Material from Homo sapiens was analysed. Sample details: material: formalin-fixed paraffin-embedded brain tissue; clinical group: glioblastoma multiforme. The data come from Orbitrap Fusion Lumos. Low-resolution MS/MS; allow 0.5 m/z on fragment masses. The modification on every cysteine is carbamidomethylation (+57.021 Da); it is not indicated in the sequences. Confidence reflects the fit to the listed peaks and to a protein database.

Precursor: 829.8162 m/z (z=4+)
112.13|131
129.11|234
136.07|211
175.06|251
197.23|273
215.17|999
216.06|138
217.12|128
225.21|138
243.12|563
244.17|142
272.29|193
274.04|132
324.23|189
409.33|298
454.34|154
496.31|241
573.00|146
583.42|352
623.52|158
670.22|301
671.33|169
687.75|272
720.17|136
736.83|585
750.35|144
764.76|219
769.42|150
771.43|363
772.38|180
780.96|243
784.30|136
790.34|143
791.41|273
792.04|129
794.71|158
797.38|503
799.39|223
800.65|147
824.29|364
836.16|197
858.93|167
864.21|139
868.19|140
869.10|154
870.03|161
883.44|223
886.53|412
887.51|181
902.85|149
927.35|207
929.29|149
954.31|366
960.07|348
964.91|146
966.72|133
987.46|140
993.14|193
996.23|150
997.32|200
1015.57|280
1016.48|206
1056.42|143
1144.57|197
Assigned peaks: 215.17 = a2, 243.12 = b2, 886.53 = y8, 771.43 = y7, 583.42 = y5, 960.07 = y27-98(3+), 670.22 = y6, 409.33 = y3, 1015.57 = y9, 175.06 = y1, 496.31 = y4, 883.44 = y15(2+), 1144.57 = y10, 324.23 = b3-18, 772.38 = y7+i, 671.33 = y6+i, 623.52 = y11(2+), 573.00 = y10(2+), 987.46 = b19-98(2+) or y17-18(2+), 225.21 = b2-18
Best hit: ELVGDTGSQEGDHEPS(ph)GS(ph)ETEEDTSSSPHR 50%; or ELVGDTGS(ph)QEGDHEPS(ph)GSETEEDTSSSPHR 15%; or ELVGDTGS(ph)QEGDHEPSGS(ph)ETEEDTSSSPHR 10%; or ELVGDT(ph)GSQEGDHEPS(ph)GSETEEDTSSSPHR 5%; or other 20%
Source protein: Small integral membrane protein 13 (SMIM13, P0DJ93)
Organism: Homo sapiens
Precursor neutral mass: 3315.236 Da